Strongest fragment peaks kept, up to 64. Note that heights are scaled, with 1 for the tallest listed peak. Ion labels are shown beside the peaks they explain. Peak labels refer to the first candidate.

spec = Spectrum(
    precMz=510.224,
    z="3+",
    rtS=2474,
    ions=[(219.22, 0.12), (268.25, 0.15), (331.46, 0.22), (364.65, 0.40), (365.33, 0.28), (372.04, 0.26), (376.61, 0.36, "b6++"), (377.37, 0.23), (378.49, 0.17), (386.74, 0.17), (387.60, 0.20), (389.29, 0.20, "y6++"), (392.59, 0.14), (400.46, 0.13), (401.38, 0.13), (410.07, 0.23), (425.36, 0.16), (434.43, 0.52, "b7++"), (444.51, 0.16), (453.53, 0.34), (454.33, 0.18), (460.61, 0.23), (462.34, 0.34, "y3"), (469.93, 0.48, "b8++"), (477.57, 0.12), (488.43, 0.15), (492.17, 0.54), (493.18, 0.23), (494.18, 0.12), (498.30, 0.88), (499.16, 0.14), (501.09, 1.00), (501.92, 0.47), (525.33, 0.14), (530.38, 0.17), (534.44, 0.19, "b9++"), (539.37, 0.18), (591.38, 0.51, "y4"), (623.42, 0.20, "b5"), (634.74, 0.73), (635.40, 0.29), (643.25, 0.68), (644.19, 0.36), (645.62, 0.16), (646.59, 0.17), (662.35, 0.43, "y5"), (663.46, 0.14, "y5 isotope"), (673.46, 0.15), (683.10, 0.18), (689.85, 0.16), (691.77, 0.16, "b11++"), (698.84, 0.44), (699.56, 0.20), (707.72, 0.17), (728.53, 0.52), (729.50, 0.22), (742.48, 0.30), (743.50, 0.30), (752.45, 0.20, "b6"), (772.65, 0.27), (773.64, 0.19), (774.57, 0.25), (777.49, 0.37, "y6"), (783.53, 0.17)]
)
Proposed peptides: {"YRTSDEDAEWEK": "99%"}
Calculated monoisotopic mass: 1527.6478 Da; Intensity explained: 23%; Backbone bonds with an ion: 6 of 11; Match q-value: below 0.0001; Protein match: Pyruvate dehydrogenase E1 component subunit alpha (pdhA, P60089); Residues: 283-294; Organism: Staphylococcus aureus; Order not shown by the fragments: Y1-D5, W10-E11

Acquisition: Source organism: Staphylococcus aureus subsp. aureus str. Newman. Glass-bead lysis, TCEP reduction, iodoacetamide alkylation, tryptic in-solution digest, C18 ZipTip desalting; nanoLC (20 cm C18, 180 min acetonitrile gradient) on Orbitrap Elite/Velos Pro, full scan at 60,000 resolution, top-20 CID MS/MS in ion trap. The enzyme used for digestion was trypsin. The method of fragmentation was CID. Fragment masses are of low resolution, good to about 0.5 m/z.